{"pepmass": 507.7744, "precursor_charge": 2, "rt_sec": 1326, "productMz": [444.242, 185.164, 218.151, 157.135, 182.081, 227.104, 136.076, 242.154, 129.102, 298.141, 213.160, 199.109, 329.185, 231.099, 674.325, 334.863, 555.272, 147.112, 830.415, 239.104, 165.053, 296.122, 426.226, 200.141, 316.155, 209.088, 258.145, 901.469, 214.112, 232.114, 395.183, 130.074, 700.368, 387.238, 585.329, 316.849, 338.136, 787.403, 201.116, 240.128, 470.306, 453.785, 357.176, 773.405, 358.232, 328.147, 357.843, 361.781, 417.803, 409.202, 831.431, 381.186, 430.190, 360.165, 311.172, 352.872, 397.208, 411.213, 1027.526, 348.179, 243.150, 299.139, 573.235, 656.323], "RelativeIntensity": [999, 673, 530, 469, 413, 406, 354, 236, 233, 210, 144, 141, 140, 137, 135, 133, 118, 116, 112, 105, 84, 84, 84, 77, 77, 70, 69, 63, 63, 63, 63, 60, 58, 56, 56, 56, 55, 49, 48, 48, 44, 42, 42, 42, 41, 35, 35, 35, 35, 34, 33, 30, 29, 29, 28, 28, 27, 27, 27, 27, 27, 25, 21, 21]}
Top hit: LAGVTEPEAK, 0.99
Modified residues: none; Theoretical neutral mass: 1013.5393 Da; Mass error: -5.0 ppm; Matched intensity: 47%; Bond coverage: 7 of 9; Source protein: GMP synthase [glutamine-hydrolyzing] (guaA, Q8NSR1); Protein positions: 290-299; Species: Corynebacterium glutamicum; Precursor neutral mass: 1013.534 Da; Order not shown by the fragments: T5-E6, P7-E8
Peak annotations:
mz,ion
129.102,y1-H2O
147.112,y1
157.135,a2
200.141,y2-H2O
218.151,y2
242.154,b3
258.145,internal GVT
298.141,internal PEA
328.147,internal TEP
329.185,y3-H2O
426.226,y4-H2O
444.242,y4
555.272,y5-H2O
656.323,y6-H2O
674.325,y6
773.405,y7
830.415,y8
901.469,y9

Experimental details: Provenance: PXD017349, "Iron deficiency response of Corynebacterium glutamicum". Biological source: Corynebacterium glutamicum ATCC 13032. The study examines how the soil bacterium Corynebacterium glutamicum adjusts its proteome to iron limitation during growth in glucose minimal medium. Wild-type cells were grown with regular (36 µM) or low (1 µM) iron in biological triplicates, with technical replicates, and harvested in late exponential phase. They were analysed by shotgun nanoLC-MS/MS and SWATH-MS quantification. Sample details: strain: ATCC 13032; genotype: wild type; material: cells; medium: glucose minimal medium; time: late exponential phase; treatment: regular iron; dose: 36 µM iron. The digesting enzyme was trypsin. The instrument in this experiment was TripleTOF 6600.